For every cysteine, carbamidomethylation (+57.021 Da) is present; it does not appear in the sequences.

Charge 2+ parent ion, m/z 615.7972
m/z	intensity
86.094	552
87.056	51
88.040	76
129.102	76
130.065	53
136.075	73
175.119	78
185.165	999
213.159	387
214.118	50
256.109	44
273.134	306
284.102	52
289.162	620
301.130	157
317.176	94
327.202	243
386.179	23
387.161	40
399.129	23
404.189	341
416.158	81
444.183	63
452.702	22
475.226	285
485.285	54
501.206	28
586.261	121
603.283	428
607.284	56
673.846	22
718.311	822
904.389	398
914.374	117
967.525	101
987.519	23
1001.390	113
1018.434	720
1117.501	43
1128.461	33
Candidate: LVNWDQAN[Deamidated]GGR - secure, 99%
Mods: deamidation on N8
Elemental formula: C52H79N17O18
Precursor mass error: +0.8 ppm
Explained intensity: 89%
Organism: Sordaria macrospora
Neutral mass: 1229.580 Da
Order not fixed by the main ion series: none
Matched peaks: immonium L/I 86.094; immonium N 87.056; immonium D 88.040; y1 175.119; a2 185.165; b2 213.159; internal VN 214.118; internal NW-CO 273.134; y3 289.162; internal NW 301.130; b3 327.202; y4-H2O 386.179; y4-NH3 387.161; y4 404.189; internal NWD 416.158; y8-NH3++ 444.183; y8++ 452.702; y5 475.226; y9-NH3++ 501.206; y6-NH3 586.261; y6 603.283; prec-NH3++ 607.284; y7 718.311; y8 904.389; y9 1018.434; y10 1117.501

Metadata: Sample from Sordaria macrospora. Sample details: strain: R19027 (wild type); genotype: wild type; genome: PRJNA391581; material: mycelium; time: 7 days; medium: BMM liquid medium; method: trypsin digestion, pH 8. The protein sample was treated with trypsin for digestion.